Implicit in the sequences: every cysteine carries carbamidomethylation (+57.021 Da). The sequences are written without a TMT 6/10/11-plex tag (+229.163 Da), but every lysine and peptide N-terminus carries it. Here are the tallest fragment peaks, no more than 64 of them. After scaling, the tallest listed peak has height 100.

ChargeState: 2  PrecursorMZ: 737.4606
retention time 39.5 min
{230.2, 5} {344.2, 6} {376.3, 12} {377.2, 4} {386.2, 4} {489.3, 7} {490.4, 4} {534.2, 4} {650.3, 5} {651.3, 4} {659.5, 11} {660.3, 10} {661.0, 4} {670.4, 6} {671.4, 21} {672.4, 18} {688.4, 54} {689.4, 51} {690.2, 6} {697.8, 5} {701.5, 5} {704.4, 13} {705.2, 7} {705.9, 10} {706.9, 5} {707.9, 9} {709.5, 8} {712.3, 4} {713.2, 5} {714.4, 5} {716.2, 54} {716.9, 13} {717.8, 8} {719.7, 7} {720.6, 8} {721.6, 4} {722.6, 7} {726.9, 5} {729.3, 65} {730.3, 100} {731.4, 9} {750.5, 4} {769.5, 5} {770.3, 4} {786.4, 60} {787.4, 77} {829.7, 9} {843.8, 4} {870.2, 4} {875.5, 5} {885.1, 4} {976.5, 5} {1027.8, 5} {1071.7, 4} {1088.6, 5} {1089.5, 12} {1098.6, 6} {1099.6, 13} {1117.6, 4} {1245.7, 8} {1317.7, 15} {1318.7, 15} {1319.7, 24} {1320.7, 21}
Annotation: y1 at 376.3, y1 isotope at 377.2, b1 at 386.2, y2 at 489.3, y4-H2O at 670.4, b4 at 671.4, y4 at 688.4, precursor-NH3(2+) at 729.3, b5-NH3 at 769.5, b5 at 786.4, y8-NH3 at 1071.7, y8 at 1088.6, b8 at 1098.6
Likeliest peptide: RITADQALK
Estimated confidence: 95%
Close rivals: none close
Elemental formula: C59[13C]8H118N16[15N]2O18
Calculated mass: 1472.9081 Da
Precursor error: -1.0 ppm
Share of listed intensity explained: 28%
Cleavages seen: 5 of 8
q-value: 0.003
Protein match: Calcium/calmodulin-dependent protein kinase type II subunit gamma (CAMK2G, Q13555)
Position in protein: 260-268
Organism: Homo sapiens
Order taken from the database: I2-A4, Q6-A7

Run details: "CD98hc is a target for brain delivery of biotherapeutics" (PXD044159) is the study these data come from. Taxon: Homo sapiens. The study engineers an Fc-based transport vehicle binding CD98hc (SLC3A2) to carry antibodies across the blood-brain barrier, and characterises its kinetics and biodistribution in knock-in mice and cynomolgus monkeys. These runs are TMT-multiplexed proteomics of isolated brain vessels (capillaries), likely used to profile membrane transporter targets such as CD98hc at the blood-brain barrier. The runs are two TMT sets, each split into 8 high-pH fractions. Peptides were produced with trypsin as the protease. Recorded with CID fragmentation (instrument: Orbitrap Fusion). Low-resolution MS/MS; allow 0.5 m/z on fragment masses.